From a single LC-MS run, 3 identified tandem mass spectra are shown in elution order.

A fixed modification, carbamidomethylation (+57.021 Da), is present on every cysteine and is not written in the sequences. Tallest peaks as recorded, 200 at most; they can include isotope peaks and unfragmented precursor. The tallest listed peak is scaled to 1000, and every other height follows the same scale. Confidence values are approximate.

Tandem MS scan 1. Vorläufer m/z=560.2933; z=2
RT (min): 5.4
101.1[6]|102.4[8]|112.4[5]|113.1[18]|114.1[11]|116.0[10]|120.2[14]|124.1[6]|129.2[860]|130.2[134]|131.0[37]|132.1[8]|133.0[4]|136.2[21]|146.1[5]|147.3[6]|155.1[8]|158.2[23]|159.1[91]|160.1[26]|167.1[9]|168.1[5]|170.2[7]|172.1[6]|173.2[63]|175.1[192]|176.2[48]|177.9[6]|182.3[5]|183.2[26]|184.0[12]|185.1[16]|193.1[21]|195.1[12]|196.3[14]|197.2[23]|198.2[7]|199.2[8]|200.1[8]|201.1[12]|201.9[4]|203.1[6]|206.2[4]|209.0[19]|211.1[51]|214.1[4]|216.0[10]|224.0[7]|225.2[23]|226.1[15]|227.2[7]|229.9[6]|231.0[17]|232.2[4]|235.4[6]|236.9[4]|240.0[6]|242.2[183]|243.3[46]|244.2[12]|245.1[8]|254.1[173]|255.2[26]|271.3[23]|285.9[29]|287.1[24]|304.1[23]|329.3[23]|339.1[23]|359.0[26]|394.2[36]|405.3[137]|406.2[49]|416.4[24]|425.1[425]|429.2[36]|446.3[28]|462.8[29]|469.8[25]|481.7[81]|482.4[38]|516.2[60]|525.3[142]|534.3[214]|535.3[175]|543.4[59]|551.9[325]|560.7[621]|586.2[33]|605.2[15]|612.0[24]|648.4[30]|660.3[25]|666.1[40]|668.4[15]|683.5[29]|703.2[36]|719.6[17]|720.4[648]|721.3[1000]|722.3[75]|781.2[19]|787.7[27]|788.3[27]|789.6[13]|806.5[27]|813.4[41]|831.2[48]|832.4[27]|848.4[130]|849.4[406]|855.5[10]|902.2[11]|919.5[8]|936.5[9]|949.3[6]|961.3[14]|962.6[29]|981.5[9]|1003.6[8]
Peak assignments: 158.2 y1-NH3+; 175.1 y1+; 254.1 b3-H2O+; 304.1 y2+; 405.3 y3+; 406.2 y3+ isotope; 425.1 y6++; 481.7 y7++; 525.3 y8++; 534.3 y4+; 720.4 y5+; 848.4 y6+
Top hit: ASLKWETER
How sure: very strong
Alternatives: none in contention

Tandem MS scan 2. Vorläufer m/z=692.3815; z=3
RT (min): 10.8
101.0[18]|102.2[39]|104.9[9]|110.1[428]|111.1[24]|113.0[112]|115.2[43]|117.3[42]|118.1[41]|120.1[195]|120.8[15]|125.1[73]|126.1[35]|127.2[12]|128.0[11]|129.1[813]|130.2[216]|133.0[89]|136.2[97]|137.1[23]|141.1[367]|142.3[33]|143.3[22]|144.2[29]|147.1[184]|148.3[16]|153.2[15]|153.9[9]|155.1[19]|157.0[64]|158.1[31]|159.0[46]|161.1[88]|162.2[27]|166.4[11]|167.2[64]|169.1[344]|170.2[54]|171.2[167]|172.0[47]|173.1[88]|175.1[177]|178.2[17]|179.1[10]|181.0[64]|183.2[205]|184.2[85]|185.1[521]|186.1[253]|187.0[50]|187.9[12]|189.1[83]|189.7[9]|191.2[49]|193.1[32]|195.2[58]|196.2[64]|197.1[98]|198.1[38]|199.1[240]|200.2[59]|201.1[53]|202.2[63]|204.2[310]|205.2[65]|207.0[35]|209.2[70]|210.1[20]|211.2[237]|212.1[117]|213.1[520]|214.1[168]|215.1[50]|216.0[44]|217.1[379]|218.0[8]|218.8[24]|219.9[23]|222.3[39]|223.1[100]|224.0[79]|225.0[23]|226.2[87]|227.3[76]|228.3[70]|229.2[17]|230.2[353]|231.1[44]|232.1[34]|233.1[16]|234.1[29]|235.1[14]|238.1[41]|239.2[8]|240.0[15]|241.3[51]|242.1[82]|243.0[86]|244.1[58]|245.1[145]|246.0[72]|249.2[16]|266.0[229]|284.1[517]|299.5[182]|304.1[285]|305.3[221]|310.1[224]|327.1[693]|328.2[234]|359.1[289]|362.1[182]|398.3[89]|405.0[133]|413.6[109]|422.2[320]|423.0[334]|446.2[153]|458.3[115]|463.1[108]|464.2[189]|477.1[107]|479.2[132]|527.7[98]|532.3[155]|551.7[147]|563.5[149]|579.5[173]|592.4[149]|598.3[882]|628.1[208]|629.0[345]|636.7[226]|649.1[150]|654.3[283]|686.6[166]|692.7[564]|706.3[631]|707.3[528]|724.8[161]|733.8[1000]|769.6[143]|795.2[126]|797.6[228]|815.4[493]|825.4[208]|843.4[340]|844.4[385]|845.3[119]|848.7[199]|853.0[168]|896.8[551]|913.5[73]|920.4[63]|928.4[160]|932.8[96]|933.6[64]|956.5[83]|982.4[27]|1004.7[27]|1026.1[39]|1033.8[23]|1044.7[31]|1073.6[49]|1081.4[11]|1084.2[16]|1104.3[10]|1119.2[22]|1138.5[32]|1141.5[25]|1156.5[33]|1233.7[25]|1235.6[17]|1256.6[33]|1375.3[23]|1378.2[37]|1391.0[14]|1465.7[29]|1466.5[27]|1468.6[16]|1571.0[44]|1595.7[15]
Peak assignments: 110.1 H immonium; 129.1 y1-H2O+; 147.1 y1+; 159.0 W immonium; 185.1 a2+; 204.2 y2+; 213.1 b2+; 266.0 b3-H2O+; 284.1 b3+; 362.1 y4+; 422.2 y8++; 464.2 b5-H2O+; 532.3 y15+++ or b15-H2O+++; 592.4 b6-H2O+; 598.3 y17+++; 654.3 y19+++; 686.6 parent-H2O+++; 706.3 y7+; 733.8 y14++; 797.6 y15++; 825.4 y8-H2O+; 843.4 y8+; 896.8 y17++; 956.5 y9+; 1156.5 y11+; 1465.7 y14+
Top hit: DPAPTKPLVLSLHGWTGTGK
How sure: very strong
Alternatives: none in contention

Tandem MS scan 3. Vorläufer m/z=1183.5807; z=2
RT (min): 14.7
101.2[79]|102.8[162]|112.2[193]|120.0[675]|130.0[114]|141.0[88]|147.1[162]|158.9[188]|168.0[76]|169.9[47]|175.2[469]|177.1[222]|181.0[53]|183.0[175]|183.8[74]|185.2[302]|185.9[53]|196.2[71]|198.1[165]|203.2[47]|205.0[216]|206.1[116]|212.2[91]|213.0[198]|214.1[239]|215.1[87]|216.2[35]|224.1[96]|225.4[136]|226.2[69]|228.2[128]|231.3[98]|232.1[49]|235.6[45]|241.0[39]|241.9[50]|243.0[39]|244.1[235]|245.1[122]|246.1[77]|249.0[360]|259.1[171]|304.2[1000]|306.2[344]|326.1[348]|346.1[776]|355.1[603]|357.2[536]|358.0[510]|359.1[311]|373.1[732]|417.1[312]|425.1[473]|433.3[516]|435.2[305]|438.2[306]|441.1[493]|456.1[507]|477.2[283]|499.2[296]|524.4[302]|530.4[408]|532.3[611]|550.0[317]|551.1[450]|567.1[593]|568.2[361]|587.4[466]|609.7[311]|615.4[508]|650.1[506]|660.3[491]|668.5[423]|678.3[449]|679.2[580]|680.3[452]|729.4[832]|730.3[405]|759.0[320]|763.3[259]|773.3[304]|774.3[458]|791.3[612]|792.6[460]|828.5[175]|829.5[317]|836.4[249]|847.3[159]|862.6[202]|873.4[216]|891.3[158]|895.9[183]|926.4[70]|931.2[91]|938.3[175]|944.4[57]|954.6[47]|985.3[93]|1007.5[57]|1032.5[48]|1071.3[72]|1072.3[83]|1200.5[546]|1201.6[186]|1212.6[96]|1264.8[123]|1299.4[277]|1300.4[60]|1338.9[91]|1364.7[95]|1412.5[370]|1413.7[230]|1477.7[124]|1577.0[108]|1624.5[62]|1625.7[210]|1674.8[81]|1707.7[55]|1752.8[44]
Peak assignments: 120.0 F immonium; 175.2 y1+; 177.1 a2+; 205.0 b2+; 304.2 y2+; 306.2 b3+; 417.1 b4-H2O+; 433.3 y3+; 435.2 b4+; 532.3 y4+; 660.3 b6-H2O+; 678.3 b6+; 679.2 y5+; 763.3 a7+; 773.3 b7-H2O+; 774.3 b7-NH3+; 791.3 b7+; 873.4 b8-NH3+; 1007.5 y8+; 1264.8 y10+
Top hit: GFTEDQLVLVEQNTLM[Oxidation]VEER
How sure: very strong
Alternatives: none in contention

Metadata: Spectral libraries for DIA and PRM assays of viral proteins were also generated. Digestion protease: trypsin. The mass spectrometer was Orbitrap Fusion Lumos. Fragment masses are of low resolution, good to about 0.5 m/z.